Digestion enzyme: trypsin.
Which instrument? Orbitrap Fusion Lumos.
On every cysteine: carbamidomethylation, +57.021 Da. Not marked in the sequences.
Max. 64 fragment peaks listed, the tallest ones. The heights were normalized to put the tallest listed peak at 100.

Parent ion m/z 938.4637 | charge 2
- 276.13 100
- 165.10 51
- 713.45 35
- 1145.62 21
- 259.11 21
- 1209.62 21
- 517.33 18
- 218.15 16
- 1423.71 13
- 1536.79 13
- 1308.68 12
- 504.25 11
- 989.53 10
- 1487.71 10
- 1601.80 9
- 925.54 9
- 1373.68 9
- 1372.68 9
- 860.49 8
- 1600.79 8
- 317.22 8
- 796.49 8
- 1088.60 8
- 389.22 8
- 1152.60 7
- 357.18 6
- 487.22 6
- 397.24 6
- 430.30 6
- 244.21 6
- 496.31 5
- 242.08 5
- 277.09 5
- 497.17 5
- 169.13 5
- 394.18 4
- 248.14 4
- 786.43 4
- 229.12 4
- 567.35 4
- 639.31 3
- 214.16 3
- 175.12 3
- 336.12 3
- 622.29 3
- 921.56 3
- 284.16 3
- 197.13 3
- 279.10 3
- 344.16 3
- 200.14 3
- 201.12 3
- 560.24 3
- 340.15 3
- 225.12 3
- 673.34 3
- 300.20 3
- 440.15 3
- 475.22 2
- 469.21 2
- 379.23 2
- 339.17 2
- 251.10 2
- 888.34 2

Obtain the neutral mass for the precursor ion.
The m/z less the proton mass (1.00728), all multiplied by 2, is 1874.913 Da.

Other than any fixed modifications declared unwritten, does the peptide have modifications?
Yes, it has oxidation on M9.

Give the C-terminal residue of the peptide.
K = lysine.

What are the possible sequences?
FQLDYGYEM(ox)PVSLVAK
Est. probability: 99%

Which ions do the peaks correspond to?
* 218.15 = y2+
* 317.22 = y3+
* 430.30 = y4+
* 517.33 = y5+
* 713.45 = y7+
* 860.49 = y8+
* 989.53 = y9+
* 1152.60 = y10+
* 1209.62 = y11+
* 1372.68 = y12+
* 1487.71 = y13+
* 1600.79 = y14+
* 276.13 = b2+
* 389.22 = b3+
* 504.25 = b4+
* 200.14 = y2-H2O+
* 201.12 = y2-NH3+
* 796.49 = y8-CH4SO+
* 925.54 = y9-CH4SO+
* 1088.60 = y10-CH4SO+
* 1145.62 = y11-CH4SO+
* 1308.68 = y12-CH4SO+
* 1423.71 = y13-CH4SO+
* 1536.79 = y14-CH4SO+
* 259.11 = b2-NH3+
* 487.22 = b4-NH3+
* 248.14 = a2+
* 169.13 = internal PV-CO
* 197.13 = internal PV
* 229.12 = internal LD
* 251.10 = internal DY-CO
* 277.09 = internal EM(ox)
* 279.10 = internal DY
* 284.16 = internal PVS
* 336.12 = internal DYG
* 344.16 = internal M(ox)PV
* 357.18 = internal QLD
* 397.24 = internal PVSL
* 440.15 = internal YEM(ox)
* 496.31 = internal PVSLV
* 497.17 = internal GYEM(ox)
* 567.35 = internal PVSLVA
* 1373.68 = y12+ M+1
* 1601.80 = y14+ M+1

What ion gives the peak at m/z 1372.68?
The signal at m/z 1372.68 corresponds to y12+, namely the last 12 residues (YGYEMPVSLVAK), charge 1+.

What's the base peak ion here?
The peak at m/z 276.13 is the ion b2+, which here means the first 2 residues (FQ), charge 1+.